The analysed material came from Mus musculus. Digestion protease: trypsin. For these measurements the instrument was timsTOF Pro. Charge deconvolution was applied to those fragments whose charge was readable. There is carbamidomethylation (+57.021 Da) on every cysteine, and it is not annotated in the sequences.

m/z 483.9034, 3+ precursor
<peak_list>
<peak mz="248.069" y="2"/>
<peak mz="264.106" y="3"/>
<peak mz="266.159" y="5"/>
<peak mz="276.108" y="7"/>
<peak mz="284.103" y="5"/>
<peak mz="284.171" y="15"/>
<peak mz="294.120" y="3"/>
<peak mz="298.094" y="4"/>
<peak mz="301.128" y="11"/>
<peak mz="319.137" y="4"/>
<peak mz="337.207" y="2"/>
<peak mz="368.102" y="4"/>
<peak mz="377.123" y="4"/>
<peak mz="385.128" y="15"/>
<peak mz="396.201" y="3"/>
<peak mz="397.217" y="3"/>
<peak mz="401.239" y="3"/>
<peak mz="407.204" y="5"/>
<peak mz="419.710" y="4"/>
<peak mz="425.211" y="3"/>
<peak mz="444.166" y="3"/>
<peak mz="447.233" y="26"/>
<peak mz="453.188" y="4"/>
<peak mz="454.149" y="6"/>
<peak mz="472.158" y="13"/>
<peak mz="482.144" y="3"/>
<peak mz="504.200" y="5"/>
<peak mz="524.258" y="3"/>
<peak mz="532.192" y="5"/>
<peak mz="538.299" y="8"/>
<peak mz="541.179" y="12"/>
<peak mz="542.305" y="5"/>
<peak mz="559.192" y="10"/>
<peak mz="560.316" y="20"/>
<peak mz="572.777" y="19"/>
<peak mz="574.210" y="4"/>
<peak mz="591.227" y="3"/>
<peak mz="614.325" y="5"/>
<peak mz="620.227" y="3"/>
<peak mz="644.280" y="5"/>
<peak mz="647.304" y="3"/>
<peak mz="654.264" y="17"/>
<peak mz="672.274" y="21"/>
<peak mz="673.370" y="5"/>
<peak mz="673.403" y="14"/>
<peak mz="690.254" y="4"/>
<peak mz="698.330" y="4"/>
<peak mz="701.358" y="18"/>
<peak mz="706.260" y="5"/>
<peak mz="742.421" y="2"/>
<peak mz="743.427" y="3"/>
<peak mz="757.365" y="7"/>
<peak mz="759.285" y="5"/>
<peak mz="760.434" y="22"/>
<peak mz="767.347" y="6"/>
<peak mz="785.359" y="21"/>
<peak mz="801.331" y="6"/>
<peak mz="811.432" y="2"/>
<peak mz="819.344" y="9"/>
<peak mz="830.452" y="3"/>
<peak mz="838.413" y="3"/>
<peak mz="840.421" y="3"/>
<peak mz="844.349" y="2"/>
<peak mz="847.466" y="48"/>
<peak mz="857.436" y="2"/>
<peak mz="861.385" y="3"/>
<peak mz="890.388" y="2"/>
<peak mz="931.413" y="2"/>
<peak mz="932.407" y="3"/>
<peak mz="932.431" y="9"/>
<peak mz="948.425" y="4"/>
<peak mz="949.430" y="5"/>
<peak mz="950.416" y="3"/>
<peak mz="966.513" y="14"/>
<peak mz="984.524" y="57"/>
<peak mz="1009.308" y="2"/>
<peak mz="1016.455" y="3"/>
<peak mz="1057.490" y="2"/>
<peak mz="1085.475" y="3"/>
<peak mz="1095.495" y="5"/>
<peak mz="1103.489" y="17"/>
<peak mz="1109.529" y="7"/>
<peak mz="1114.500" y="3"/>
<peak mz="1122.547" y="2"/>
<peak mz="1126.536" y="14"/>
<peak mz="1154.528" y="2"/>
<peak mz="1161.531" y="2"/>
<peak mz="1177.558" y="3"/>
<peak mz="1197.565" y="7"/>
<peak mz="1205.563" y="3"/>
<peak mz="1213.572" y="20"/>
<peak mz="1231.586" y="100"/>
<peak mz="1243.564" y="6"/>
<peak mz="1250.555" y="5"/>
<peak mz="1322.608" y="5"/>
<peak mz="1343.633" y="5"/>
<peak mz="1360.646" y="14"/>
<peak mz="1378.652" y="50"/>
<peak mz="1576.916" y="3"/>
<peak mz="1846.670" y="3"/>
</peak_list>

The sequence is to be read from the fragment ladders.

The precursor ion (m/z 483.9034, charge 3+) has a neutral mass of 1448.688 Da.

y ions in order from the C-terminus, measured from water plus a proton (19.018):
y2 284.171: +265.153 = tentatively H + K, order unknown
y3 447.233: +163.062 = Y
y4 560.316: +113.083 = L/I
y5 673.403: +113.087 = L/I
y6 760.434: +87.031 = S
y7 847.466: +87.032 = S
y8 984.524: +137.058 = H
y10 1231.586: +247.062 = tentatively C(+57.02) + S, order unknown
y11 1378.652: +147.066 = F
Gap from the last y ion to MH+: 71.04 = A

Together the steps give AF<247.062>HSSLLY<265.153>, with each open stretch written as its mass. Read L as L or I.

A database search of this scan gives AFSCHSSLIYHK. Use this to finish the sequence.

SC[Carbamidomethyl] accounts for the 247.062 gap (calc. 247.063).
HK accounts for the 265.153 gap (calc. 265.154).
Whole peptide: calculated 1448.687 Da, measured 1448.688.

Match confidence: almost certain, 99%
Peak identities:
internal-SC: 248.069
y2-H2O+: 266.159
y2+: 284.171
internal-CH: 298.094
internal-YH: 301.128
y5++: 337.207
internal-SCH: 385.128
internal-SSLI: 401.239
internal-HSSL: 425.211
y3+: 447.233
internal-SCHS: 472.158
y4-H2O+: 542.305
y4+: 560.316
y9++: 572.777
y5+: 673.403
y6-H2O+: 742.421
b7-H2O+: 759.285
y6+: 760.434
y7+: 847.466
b8+: 890.388
y8-H2O+: 966.513
y8+: 984.524
y9-H2O+: 1126.536
y10-H2O+: 1213.572
y10+: 1231.586
y11-H2O+: 1360.646
y11+: 1378.652